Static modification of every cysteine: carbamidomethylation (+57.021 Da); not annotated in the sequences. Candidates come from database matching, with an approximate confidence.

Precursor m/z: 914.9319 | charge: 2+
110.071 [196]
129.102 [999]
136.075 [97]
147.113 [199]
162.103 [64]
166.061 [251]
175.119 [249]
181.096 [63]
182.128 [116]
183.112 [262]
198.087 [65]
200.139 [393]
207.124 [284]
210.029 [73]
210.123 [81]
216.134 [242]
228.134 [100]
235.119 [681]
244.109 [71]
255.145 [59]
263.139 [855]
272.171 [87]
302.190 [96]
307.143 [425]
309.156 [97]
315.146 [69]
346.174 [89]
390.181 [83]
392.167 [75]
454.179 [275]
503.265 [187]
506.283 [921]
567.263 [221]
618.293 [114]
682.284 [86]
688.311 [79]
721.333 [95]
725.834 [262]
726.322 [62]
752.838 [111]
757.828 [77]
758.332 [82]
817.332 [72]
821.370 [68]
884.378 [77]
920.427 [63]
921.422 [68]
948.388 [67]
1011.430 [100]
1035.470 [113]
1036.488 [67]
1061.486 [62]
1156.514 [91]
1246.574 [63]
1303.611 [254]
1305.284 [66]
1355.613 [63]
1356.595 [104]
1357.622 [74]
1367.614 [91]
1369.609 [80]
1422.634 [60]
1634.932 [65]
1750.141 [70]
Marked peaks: y(1) +K (147.113), y(2) +C (307.143), y(3) +M[Oxidation] (454.179), y(4) +L (567.263), y(5) +D (682.284), y(12) (1367.614), y(13)^2+ +H (752.838), b(2) +QV (228.134), y(1)-H2O (129.102), y(3)-CH4SO (390.181), y(4)-CH4SO (503.265), y(5)-CH4SO (618.293), y(12)-CH4SO (1303.611), b(2)-H2O (210.123), b(7)-NH3 (688.311), a(2) (200.139), imm(H) (110.071)
Matches:
1) QVPHGADETLVDLM[Oxidation]CK, 0.99
Monoisotopic mass: 1827.8495 Da
Error: -0.1 ppm
Bond coverage: 8 of 15
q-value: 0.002
Residues whose order the peaks leave open: Q1-V2, G5-V11

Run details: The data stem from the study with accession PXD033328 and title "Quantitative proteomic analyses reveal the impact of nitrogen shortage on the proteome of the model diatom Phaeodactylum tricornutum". The sample was sourced from Phaeodactylum tricornutum. The study provides a reference proteome of the model diatom Phaeodactylum tricornutum under nitrogen shortage. Cells were grown for 7 days in triplicate flasks in nitrogen-rich (10N10P) or nitrate-free (00N10P) artificial seawater medium, and proteomes were compared by label-free quantitative proteomics. The sample: strain: Pt1 CCMP2561; material: cells; time: 7 days. The protease used was trypsin. Measured on Q Exactive HF (HCD).